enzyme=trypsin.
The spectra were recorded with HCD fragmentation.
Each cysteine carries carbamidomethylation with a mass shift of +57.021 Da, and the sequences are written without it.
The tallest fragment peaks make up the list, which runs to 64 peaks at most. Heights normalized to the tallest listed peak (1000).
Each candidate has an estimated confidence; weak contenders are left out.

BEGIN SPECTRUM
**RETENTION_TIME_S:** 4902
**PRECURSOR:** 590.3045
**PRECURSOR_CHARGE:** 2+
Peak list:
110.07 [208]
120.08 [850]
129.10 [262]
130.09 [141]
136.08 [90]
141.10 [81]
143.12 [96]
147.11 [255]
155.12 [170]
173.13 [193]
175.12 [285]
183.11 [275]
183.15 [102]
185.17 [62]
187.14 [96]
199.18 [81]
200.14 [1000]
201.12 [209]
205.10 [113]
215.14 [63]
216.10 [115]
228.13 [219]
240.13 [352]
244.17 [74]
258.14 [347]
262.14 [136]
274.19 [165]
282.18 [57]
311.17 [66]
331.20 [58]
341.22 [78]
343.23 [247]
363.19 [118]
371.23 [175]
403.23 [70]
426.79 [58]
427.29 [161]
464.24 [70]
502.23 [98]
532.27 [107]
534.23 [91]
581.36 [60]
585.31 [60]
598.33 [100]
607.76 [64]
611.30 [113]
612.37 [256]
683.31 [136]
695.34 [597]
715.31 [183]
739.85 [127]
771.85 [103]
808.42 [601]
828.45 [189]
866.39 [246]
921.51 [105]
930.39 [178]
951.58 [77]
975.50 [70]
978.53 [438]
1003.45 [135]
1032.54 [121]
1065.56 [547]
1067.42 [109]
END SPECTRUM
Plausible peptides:
  FGFSEPIASPK (fairly high)
Calculated monoisotopic mass: 1178.5972 Da; Precursor mass error: -2.3 ppm; Matched intensity: 19%; Backbone bonds with an ion: 7 of 10; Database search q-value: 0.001; Specificity: one end was not made by the enzyme
Ion assignments:
120.08  immonium F
129.10  y1-H2O
130.09  y1-NH3
147.11  y1
205.10  b2
244.17  y2
331.20  y3
612.37  y6
828.45  y8
1032.54  y10